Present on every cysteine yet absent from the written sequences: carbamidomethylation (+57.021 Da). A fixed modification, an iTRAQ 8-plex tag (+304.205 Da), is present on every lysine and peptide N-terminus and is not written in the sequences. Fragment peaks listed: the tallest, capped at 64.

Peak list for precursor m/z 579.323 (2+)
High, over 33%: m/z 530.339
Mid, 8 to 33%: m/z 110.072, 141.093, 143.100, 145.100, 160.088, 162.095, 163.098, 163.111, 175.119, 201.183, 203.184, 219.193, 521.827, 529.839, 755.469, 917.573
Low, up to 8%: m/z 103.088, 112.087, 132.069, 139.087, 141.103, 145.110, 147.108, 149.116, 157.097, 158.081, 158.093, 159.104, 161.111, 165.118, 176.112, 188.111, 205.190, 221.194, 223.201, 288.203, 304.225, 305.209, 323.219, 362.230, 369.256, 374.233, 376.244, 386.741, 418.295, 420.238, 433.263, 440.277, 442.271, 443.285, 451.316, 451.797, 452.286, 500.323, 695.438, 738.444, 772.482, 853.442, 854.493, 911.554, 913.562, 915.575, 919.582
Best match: HADLEIR [0.80]
What each peak is: immonium H = 110.072, immonium R-NH3 = 112.087, y1-NH3 = 158.093, y1 = 175.119, y2 = 288.203, b1 = 442.271, y4 = 530.339

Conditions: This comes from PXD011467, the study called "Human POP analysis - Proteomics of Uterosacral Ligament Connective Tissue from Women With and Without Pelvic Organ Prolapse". Sample organism: Homo sapiens. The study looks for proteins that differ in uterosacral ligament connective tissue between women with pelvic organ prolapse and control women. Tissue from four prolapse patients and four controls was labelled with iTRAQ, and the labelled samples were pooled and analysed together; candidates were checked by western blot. Protease: trypsin. The instrument was Q Exactive.